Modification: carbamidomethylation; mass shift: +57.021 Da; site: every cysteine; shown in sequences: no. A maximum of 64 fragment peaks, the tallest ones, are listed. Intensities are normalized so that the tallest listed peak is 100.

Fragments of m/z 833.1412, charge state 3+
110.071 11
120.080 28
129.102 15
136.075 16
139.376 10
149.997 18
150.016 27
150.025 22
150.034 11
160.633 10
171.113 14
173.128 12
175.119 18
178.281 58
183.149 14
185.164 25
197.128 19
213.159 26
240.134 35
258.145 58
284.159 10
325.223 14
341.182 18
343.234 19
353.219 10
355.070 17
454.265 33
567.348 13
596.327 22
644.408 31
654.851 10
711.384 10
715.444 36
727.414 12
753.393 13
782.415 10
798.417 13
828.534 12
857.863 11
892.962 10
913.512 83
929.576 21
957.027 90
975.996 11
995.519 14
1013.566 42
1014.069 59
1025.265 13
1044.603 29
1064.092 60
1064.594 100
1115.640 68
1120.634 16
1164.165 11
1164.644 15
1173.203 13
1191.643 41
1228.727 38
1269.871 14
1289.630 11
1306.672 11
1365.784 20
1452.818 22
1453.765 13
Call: LGSLTLSPLYSHLADTLAGLSVLR
Posterior probability: 0.99
Alternatives: none
Chemical formula: C113H189N29O34 | Mass error: +2.6 ppm | Intensity explained: 63% | Cleavages seen: 16 of 23 | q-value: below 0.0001 | Protein match: ATP-binding cassette sub-family C member 10 (ABCC10, Q5T3U5) | Species: Homo sapiens | Neutral mass: 2496.402 Da | Residues the ladder does not order: L1-G2, P8-Y10, G19-L23
Peaks accounted for: immonium H 110.07, immonium Y 136.08, b2+ 171.11, y1+ 175.12, int(VL-CO) 185.16, int(VL) 213.16, b3-H2O+ 240.13, b3+ 258.15, b4-H2O+ 353.22, b5-H2O+ 454.27, b6-H2O+ 567.35, y6+ 644.41, int(PLYSHL) 711.38, y7+ 715.44, y8+ 828.53, y17++ 913.51, y9+ 929.58, y18++ 957.03, y19++ 1013.57, y19++ M+1 1014.07, y10+ 1044.60, y20++ 1064.09, y20++ M+1 1064.59, y11+ 1115.64, y21++ 1120.63, y12+ 1228.73, y13+ 1365.78, y14+ 1452.82

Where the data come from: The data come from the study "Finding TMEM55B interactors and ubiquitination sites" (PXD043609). Sample species: Homo sapiens. Sample conditions: strain: U2OS; material: cells; genotype: overexpression of TMEM55B-GFP; extract: GFP immunoprecipitation, gel bands. The proteins were cleaved with trypsin. The fragmentation method was HCD, and the measurements were made on Orbitrap Fusion Lumos.